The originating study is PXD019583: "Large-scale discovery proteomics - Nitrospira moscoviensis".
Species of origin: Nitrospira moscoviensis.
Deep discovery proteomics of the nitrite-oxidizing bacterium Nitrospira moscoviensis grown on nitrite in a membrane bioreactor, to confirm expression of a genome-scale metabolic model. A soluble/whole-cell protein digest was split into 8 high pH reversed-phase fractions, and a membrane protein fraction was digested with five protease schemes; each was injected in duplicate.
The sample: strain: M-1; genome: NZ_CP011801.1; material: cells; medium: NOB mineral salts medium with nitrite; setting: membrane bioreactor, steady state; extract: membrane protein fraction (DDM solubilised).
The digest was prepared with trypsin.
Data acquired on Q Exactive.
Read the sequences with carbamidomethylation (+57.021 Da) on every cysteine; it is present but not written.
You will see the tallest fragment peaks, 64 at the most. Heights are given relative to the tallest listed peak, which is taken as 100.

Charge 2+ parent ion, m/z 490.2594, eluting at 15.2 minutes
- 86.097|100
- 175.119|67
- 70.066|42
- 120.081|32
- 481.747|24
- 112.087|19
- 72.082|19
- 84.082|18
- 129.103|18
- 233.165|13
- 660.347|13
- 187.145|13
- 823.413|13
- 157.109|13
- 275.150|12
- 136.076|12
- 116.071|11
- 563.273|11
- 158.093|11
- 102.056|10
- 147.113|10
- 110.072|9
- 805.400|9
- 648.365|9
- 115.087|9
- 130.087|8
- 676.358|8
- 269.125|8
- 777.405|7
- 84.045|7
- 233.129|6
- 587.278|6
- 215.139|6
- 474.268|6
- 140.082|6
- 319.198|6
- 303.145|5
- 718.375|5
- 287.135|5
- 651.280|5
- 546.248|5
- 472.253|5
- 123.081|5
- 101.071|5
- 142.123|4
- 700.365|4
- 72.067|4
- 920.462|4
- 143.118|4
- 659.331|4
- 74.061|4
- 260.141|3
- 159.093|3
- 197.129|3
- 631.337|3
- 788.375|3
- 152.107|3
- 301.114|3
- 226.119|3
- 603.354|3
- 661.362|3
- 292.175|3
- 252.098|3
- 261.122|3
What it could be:
1. RYWGIER (confidence 99%)
Theoretical neutral mass: 978.5035 Da
Matched intensity: 53%
Backbone bonds with an ion: 6 of 6
Protein: thioredoxin-dependent peroxiredoxin (bcp, A0A0K2GAH9)
Protein positions: 116-122
Precursor neutral mass: 978.504 Da
Assigned peaks:
- 86.097|100 (L/I immonium)
- 175.119|67 (y1)
- 70.066|42 (?)
- 120.081|32 (?)
- 481.747|24 (prec-NH3^2)
- 112.087|19 (R-NH3 immonium)
- 72.082|19 (?)
- 84.082|18 (?)
- 129.103|18 (?)
- 233.165|13 (?)
- 660.347|13 (y5)
- 187.145|13 (?)
- 823.413|13 (y6)
- 157.109|13 (y1-H2O)
- 275.150|12 (?)
- 136.076|12 (Y immonium)
- 116.071|11 (?)
- 563.273|11 (b4)
- 158.093|11 (y1-NH3)
- 102.056|10 (E immonium)
- 147.113|10 (?)
- 110.072|9 (?)
- 805.400|9 (b6)
- 648.365|9 (a5)
- 115.087|9 (?)
- 130.087|8 (?)
- 676.358|8 (b5)
- 269.125|8 (?)
- 777.405|7 (a6)
- 84.045|7 (E-H2O immonium)
- 233.129|6 (?)
- 587.278|6 (?)
- 215.139|6 (?)
- 474.268|6 (y4)
- 140.082|6 (?)
- 319.198|6 (?)
- 303.145|5 (b2-NH3)
- 718.375|5 (?)
- 287.135|5 (y2-NH3)
- 651.280|5 (?)
- 546.248|5 (b4-NH3)
- 472.253|5 (?)
- 123.081|5 (?)
- 101.071|5 (?)
- 142.123|4 (?)
- 700.365|4 (?)
- 72.067|4 (?)
- 920.462|4 (?)
- 143.118|4 (?)
- 659.331|4 (b5-NH3)
- 74.061|4 (?)
- 260.141|3 (?)
- 159.093|3 (W immonium)
- 197.129|3 (?)
- 631.337|3 (?)
- 788.375|3 (b6-NH3)
- 152.107|3 (?)
- 301.114|3 (?)
- 226.119|3 (?)
- 603.354|3 (?)
- 661.362|3 (?)
- 292.175|3 (a2)
- 252.098|3 (?)
- 261.122|3 (?)